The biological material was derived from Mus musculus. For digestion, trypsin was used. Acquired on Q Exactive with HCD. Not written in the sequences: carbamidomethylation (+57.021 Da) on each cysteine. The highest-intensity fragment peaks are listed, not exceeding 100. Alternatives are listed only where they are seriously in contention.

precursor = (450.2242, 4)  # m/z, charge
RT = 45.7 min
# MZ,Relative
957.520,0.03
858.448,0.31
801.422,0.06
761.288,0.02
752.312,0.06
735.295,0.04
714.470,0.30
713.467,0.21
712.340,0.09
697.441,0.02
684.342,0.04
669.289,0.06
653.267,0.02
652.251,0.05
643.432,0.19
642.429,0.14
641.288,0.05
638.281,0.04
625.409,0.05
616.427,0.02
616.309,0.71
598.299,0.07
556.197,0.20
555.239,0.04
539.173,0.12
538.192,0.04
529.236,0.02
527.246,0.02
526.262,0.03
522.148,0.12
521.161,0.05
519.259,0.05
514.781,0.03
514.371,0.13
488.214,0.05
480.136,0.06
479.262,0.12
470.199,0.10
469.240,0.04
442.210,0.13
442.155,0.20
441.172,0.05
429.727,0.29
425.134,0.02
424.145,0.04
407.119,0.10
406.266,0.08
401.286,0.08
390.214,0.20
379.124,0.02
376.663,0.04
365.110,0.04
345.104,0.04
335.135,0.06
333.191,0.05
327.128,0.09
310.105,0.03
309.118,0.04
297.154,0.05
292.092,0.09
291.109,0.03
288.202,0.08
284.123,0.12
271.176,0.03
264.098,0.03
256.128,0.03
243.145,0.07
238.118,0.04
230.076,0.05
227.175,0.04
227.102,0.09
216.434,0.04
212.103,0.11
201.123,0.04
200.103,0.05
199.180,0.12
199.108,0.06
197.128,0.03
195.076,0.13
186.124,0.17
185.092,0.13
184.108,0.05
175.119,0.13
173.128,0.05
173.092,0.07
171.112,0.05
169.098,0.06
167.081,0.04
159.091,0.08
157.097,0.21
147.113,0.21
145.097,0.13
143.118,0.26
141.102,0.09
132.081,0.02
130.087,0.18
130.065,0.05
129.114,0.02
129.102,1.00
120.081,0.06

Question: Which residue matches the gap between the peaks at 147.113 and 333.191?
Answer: Measured gap 186.078 versus residue mass 186.079: a match to tryptophan (W).

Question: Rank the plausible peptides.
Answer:
1. NPNDDLTAVGGKPEGWK: secure, 99%

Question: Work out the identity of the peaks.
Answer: y1-H2O at 129.102, y1-NH3 at 130.087, y1 at 147.113, imm(W) at 159.091, a2 at 184.108, b2-NH3 at 195.076, b2 at 212.103, int GGK at 243.145, int PEG at 284.123, b3-NH3 at 309.118, int PND at 327.128, y2 at 333.191, int NDD at 345.104, y3 at 390.214, b4-NH3 at 424.145, y8²⁺ at 429.727, b4 at 441.172, int PNDD at 442.155, y9²⁺ at 479.262, y10²⁺ at 514.781, y4 at 519.259, b5-H2O at 538.192, b5-NH3 at 539.173, int PNDDL at 555.239, b5 at 556.197, y5-H2O at 598.299, y5 at 616.309, a6 at 641.288, b6-NH3 at 652.251, b6 at 669.289, b7-H2O at 752.312, y7 at 801.422, y8 at 858.448, y9 at 957.520
Probably co-isolated: SPAQILLR, 2+, precursor 449.28. Ions: y1 at 175.119, b2 at 185.092, b3 at 256.128, y2 at 288.202, y3 at 401.286, y4 at 514.371, y5 at 642.429, y6 at 713.467